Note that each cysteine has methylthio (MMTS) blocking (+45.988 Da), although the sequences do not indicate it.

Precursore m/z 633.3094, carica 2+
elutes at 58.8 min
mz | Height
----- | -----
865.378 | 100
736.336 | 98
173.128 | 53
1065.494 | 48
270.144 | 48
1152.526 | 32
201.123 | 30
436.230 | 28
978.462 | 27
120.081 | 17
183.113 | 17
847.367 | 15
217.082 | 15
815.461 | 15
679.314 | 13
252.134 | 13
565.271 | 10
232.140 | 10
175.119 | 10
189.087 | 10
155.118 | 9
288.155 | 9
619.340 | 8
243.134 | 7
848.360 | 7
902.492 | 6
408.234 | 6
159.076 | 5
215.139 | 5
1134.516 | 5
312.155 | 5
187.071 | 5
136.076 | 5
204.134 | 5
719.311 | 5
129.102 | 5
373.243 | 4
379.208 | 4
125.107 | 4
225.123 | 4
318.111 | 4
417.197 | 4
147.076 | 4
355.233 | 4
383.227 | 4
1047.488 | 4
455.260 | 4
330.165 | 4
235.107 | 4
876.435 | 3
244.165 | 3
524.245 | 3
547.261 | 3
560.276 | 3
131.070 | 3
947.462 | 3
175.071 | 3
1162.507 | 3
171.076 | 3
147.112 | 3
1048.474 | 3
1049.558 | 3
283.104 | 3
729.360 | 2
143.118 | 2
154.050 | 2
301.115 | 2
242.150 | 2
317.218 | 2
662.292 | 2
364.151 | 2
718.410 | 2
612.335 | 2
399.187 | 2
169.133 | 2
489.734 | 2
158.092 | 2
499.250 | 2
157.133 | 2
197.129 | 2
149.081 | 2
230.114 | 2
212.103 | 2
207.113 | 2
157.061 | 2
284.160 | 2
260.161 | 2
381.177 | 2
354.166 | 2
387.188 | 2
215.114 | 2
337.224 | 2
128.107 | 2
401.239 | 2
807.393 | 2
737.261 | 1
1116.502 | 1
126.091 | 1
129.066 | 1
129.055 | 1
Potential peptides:
#1 LSSLEGNEGFGR, probability 0.99
Mass error: -0.4 ppm | Species: Marchantia polymorpha | Measured neutral mass: 1264.604 Da | Specificity: one end was not made by the enzyme
Peak labels:
120.081	imm F
147.076	int SS-CO
157.061	int SS-H2O
158.092	y1-NH3
159.076	int EG-CO
173.128	a2
175.071	int SS
175.119	y1
183.113	b2-H2O
187.071	int EG
201.123	b2
215.114	y2-NH3
215.139	int LE-CO
225.123	int LE-H2O
232.140	y2
243.134	int LE
260.161	a3
270.144	b3-H2O
283.104	int EGN-H2O
288.155	b3
301.115	int EGN
312.155	int SLE-H2O
330.165	int SLE
373.243	a4
379.208	y3
383.227	b4-H2O
387.188	int SLEG
401.239	b4
417.197	int SSLE
436.230	y4
489.734	y9^2
524.245	y10-H2O^2
547.261	y5-H2O
565.271	y5
662.292	y6-NH3
679.314	y6
719.311	y7-NH3
736.336	y7
847.367	y8-H2O
865.378	y8
978.462	y9
1047.488	y10-H2O
1048.474	y10-NH3
1065.494	y10
1134.516	y11-H2O
1152.526	y11

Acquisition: The sample was taken from Marchantia polymorpha. The digesting enzyme was trypsin. Spectra were acquired by HCD fragmentation; the instrument was Orbitrap Exploris 480.